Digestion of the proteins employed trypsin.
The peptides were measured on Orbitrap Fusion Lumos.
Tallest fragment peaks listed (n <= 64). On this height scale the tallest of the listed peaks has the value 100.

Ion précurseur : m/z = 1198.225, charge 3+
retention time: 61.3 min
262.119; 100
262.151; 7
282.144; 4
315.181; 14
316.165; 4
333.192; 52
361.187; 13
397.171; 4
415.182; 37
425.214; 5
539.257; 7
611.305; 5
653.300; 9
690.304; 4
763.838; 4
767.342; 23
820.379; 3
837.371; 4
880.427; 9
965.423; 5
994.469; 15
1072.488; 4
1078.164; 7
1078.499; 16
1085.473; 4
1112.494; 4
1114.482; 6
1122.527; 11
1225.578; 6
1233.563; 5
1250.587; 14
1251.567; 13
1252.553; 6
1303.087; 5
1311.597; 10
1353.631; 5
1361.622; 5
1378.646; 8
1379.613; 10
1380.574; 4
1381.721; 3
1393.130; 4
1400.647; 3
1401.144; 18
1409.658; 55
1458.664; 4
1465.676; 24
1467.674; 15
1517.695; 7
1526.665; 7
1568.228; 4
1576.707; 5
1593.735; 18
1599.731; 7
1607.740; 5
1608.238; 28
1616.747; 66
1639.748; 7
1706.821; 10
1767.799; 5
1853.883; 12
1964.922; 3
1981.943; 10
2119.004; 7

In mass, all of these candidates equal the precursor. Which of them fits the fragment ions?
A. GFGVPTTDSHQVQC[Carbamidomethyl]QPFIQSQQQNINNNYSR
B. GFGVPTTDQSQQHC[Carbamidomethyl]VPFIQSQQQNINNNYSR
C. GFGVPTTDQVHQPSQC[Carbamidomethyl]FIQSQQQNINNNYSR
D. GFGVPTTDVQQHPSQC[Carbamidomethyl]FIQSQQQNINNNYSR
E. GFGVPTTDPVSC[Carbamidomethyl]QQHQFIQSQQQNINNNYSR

Answer E: GFGVPTTDPVSC[Carbamidomethyl]QQHQFIQSQQQNINNNYSR. Matched b and y ions: 21 for A, 20 for B, 20 for C, 20 for D and 23 for E.

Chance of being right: 99%
Interpreted peaks:
- b3, 262.12
- y2, 262.15
- a4, 333.19
- b4, 361.19
- internal PTTD, 415.18
- y3, 425.21
- y4, 539.26
- internal PTTDPV, 611.31
- y5, 653.30
- y6, 767.34
- y7, 880.43
- y8, 994.47
- y9, 1122.53
- y10-NH3, 1233.56
- y10, 1250.59
- y21-NH3 2+, 1303.09
- y21 2+, 1311.60
- y11-NH3, 1361.62
- y11, 1378.65
- y23-H2O 2+, 1400.65
- y23-NH3 2+, 1401.14
- y23 2+, 1409.66
- y24-NH3 2+, 1458.66
- y12, 1465.68
- y25 2+, 1517.70
- y26 2+, 1568.23
- y13-NH3, 1576.71
- y13, 1593.74
- y27-H2O 2+, 1607.74
- y27-NH3 2+, 1608.24
- y27 2+, 1616.75
- y14, 1706.82
- y15, 1853.88
- y16-NH3, 1964.92
- y16, 1981.94
- y17, 2119.00